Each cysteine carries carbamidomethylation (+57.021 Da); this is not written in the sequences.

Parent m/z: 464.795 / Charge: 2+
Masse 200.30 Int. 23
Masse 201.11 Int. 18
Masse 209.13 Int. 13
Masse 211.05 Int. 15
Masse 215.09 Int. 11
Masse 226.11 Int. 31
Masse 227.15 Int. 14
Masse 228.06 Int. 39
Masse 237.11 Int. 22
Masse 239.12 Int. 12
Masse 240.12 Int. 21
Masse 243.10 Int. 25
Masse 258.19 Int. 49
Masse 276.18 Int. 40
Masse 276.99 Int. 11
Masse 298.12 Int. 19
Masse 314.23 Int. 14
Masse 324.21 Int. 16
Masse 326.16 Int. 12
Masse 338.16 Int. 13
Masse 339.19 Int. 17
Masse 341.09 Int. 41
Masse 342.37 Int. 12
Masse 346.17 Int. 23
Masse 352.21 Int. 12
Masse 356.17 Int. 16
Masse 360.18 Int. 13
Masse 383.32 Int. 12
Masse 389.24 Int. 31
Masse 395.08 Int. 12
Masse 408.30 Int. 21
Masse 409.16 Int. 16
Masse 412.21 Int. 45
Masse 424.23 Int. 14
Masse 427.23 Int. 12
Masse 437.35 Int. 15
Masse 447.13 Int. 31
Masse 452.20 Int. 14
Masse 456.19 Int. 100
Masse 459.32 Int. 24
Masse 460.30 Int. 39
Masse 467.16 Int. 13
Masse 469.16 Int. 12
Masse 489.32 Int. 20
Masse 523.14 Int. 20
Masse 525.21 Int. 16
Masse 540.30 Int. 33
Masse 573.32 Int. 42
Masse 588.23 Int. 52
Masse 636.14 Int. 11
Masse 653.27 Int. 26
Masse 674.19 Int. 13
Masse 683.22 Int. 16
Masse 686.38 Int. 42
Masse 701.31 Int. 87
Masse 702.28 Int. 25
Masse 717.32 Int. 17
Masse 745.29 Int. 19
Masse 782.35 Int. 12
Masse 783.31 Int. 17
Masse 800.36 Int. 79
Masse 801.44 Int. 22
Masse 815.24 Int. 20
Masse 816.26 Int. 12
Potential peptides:
- KNLLAIEK: 99%
PTMs: none
Molecular formula: C42H77N11O12
Intensity explained: 30%
Cleavages seen: 7 of 7
Organism: Bacillus subtilis
Explained peaks:
215.09 → a_2
226.11 → b_2-NH3
243.10 → b_2
276.18 → y_2
338.16 → b_3-H2O
339.19 → b_3-NH3
356.17 → b_3
389.24 → y_3
452.20 → b_4-NH3
460.30 → y_4
540.30 → b_5
573.32 → y_5
686.38 → y_6
782.35 → b_7
800.36 → y_7
801.44 → y_7 isotope

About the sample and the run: Sampled organism(s): Bacillus subtilis subsp. subtilis NCIB 3610 = ATCC 6051 = DSM 10. The sample: strain: NCIB 3610; material: pellicle biofilm cells; time: 32 h. Protease: trypsin. Spectra were acquired by HCD fragmentation. Fragment tolerance: 0.5 m/z.